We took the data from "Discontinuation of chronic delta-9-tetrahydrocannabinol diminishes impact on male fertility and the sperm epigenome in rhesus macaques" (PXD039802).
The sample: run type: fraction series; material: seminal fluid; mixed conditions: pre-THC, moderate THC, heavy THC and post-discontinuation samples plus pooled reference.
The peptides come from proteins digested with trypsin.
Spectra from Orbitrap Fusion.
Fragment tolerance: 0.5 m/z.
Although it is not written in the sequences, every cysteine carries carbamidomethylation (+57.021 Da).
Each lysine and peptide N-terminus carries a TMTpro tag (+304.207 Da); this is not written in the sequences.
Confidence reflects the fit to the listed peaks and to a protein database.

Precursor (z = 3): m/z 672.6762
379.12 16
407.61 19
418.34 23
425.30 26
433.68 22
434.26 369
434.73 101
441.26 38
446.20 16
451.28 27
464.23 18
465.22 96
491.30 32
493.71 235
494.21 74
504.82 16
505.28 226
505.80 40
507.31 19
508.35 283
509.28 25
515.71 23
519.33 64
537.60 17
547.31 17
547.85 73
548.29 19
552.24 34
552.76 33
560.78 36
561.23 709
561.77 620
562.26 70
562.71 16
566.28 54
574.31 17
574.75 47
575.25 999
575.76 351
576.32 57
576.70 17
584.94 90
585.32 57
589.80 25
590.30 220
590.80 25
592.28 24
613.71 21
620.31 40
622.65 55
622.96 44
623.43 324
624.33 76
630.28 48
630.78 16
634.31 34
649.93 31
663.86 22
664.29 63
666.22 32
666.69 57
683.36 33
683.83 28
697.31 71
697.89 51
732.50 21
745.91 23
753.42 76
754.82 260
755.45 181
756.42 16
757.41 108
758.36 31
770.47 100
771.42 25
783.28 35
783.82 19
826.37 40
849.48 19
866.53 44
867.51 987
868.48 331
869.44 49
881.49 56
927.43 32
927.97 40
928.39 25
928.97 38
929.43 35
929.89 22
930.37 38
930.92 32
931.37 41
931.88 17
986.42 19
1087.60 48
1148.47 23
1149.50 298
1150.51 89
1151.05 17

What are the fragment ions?
451.28 = y1, 508.35 = y2, 623.43 = y3, 770.47 = y4, 867.51 = y5, 434.73 = y5^2+, 1087.60 = y7, 620.31 = b2, 757.41 = b3, 929.43 = b5, 465.22 = b5^2+, 493.71 = b6^2+, 1149.50 = b7, 575.25 = b7^2+, 697.31 = b9^2+, 754.82 = b10^2+, 753.42 = y4-NH3, 509.28 = y2 iso1, 624.33 = y3 iso1, 758.36 = b3 iso1, 771.42 = y4 iso1, 868.48 = y5 iso1, 1150.51 = b7 iso1

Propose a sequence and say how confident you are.
WEHGDGYPFDGK (0.99)

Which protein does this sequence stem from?
72 kDa type IV collagenase (MMP2, H9Z1R6), residues 176 to 187; it is shared, with other genes numbering 1.

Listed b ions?
b2, b3, b5, b6, b7, b9 and b10.

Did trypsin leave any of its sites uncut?
The peptide contains none.

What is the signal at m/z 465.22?
The peak at m/z 465.22 is assigned to b5^2+, which represents the first 5 residues (WEHGD), charge 2+.